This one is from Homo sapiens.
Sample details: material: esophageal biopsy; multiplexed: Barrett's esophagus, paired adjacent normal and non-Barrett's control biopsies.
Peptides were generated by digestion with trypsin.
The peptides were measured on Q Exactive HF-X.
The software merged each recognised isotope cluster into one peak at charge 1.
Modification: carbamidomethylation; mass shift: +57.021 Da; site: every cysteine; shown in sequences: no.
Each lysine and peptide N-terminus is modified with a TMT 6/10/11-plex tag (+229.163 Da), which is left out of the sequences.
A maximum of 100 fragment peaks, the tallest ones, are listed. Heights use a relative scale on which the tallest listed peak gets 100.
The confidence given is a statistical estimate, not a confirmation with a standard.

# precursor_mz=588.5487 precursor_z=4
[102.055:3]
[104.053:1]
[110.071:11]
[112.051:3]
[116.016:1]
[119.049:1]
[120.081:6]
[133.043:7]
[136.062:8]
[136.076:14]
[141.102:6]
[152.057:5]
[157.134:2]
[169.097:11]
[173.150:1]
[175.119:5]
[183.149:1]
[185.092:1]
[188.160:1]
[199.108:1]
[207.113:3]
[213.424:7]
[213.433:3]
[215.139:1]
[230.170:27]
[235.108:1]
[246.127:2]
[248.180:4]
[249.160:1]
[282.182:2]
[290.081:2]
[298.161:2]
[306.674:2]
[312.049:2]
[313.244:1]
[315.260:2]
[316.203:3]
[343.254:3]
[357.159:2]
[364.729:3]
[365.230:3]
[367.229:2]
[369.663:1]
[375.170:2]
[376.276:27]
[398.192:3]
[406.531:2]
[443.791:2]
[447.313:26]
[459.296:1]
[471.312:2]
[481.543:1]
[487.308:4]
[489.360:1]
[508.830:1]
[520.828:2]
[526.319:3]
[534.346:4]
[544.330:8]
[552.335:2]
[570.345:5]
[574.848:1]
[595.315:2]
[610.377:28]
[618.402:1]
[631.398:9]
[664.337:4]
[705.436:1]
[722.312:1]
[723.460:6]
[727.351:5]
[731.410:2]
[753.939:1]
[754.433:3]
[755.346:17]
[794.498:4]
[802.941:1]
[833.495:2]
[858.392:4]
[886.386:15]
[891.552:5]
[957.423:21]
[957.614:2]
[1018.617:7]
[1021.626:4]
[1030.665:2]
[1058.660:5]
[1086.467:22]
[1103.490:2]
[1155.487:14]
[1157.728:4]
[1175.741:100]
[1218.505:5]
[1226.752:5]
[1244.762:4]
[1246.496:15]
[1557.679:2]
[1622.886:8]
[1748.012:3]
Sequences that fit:
* HNNCMAECLTPAIYAK (confidence 99%)
Formula: C95[13C]8H165N25[15N]2O29S3
Theoretical neutral mass: 2350.1638 Da
Cleavages seen: 13 of 15
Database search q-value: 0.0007
Organism: Homo sapiens
Observed mass: 2350.166 Da
Labelled peaks:
mz,ion
102.055,Imm-E
104.053,Imm-M
110.071,Imm-H
133.043,Imm-C(cam)
136.076,Imm-Y
230.170,whole tag
282.182,PAI internal
298.161,b3^2+
357.159,CLT-H2O internal
367.229,b1
369.663,b4-NH3^2+
375.170,CLT internal
376.276,y1
447.313,y2
595.315,b3
610.377,y3
723.460,y4
727.351,a4
755.346,b4
794.498,y5
858.392,a5
886.386,b5
891.552,y6
957.423,b6
1086.467,b7
1218.505,a8
1246.496,b8
1557.679,b11